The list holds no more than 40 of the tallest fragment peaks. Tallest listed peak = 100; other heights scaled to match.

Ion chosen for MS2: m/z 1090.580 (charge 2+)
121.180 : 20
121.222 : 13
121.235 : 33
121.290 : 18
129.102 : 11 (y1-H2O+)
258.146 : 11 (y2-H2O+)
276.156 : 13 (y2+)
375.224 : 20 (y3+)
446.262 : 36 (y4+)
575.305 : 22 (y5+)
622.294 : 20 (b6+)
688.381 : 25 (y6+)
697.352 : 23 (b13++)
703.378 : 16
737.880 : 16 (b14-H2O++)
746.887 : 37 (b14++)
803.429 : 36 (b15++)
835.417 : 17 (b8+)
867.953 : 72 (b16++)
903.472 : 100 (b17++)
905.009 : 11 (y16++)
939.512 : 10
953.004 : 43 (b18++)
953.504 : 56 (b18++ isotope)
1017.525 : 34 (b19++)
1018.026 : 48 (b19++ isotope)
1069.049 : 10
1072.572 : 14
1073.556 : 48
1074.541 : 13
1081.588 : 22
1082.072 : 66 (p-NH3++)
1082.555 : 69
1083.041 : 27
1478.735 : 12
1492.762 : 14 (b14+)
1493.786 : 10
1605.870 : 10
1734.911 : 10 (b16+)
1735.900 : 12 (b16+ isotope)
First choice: GGQEHLGRPVFNTVLEAVEK, probability 98%
Modifications: none
Monoisotopic mass: 2179.1386 Da
Cleavages seen: 10 of 19
Protein match: Succinate--CoA ligase [ADP-forming] subunit alpha (sucD, F0RCP9)
Residues: 44-63
Protein's organism: Cellulophaga lytica

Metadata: Species in the dataset: Cellulophaga lytica and Pseudosulfitobacter pseudonitzschiae. Sample conditions: material: cells from agar colonies; medium: RMAR agar (1.2% agar). Protease used: trypsin. The mass spectrometer used was Orbitrap Exploris 480, with HCD as the fragmentation method.